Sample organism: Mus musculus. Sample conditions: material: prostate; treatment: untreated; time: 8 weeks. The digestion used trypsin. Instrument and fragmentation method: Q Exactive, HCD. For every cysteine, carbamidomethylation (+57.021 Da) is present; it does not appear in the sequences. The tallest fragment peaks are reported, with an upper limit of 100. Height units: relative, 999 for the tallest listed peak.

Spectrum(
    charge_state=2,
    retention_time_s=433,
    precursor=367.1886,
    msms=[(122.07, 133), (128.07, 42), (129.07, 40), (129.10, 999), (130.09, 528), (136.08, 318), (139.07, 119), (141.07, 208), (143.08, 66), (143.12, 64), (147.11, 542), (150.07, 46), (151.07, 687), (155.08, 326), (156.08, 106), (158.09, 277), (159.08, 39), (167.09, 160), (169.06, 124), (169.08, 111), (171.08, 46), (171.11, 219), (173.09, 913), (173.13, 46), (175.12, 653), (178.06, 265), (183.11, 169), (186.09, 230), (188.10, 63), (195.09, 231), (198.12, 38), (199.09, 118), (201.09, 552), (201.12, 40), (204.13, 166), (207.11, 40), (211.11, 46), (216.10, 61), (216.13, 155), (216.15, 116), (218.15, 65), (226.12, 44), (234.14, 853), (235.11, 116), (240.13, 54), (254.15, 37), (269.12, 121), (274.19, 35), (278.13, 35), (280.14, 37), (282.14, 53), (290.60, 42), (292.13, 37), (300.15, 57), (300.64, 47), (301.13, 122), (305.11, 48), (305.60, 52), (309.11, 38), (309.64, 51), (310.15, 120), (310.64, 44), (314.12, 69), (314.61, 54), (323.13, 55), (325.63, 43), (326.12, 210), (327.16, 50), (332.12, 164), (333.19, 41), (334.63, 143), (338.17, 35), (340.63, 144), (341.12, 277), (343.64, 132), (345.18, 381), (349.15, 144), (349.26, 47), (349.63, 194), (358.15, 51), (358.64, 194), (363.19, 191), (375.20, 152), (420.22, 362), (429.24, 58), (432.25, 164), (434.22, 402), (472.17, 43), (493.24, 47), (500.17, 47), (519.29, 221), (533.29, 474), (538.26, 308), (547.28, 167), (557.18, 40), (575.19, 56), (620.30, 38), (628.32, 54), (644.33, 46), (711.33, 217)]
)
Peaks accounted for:
129.10  y1-H2O
173.09  a2
234.14  y2
201.09  b2
147.11  y1
130.09  y1-NH3
533.29  y5
434.22  y4
345.18  y3-H2O
363.19  y3
216.13  y2-H2O
300.15  b3
282.14  b3-H2O
644.33  y6-H2O
Match: AEVAESK
Match probability: 98%
Theoretical neutral mass: 732.3654 Da
Mass error: -3.7 ppm
Intensity explained: 37%
Cleavages seen: 5 of 6
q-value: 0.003
Measured neutral mass: 732.363 Da